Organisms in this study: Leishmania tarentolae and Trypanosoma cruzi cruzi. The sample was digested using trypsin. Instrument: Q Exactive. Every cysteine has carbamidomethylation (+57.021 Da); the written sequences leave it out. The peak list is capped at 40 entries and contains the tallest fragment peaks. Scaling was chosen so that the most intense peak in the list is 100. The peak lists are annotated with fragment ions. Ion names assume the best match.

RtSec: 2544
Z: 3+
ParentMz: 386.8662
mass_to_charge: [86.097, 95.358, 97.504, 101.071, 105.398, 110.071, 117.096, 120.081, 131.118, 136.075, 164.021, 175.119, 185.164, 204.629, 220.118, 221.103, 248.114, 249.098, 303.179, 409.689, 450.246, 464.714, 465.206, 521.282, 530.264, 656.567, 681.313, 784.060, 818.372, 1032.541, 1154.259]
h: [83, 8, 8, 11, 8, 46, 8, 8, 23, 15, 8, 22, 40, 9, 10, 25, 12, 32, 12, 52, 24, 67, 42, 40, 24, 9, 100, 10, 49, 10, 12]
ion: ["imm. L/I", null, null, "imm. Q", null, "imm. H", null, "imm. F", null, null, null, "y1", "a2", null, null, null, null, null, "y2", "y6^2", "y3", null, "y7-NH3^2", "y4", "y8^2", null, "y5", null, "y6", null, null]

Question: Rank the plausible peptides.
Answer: VLQHCAFQR (prob. 0.99)

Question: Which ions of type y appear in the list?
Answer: y1, y2, y3, y4, y5, y6 and y8.

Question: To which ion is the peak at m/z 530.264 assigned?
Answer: For m/z 530.264, the assignment is y8^2: the last 8 residues (LQHCAFQR), charge 2+.

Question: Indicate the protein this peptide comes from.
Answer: Uncharacterized protein (ECC02_000126, A0A7J6YIU3, Trypanosoma cruzi), residues 124 to 132 (other genes whose proteins hold it: 3).

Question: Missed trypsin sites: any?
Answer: There are none.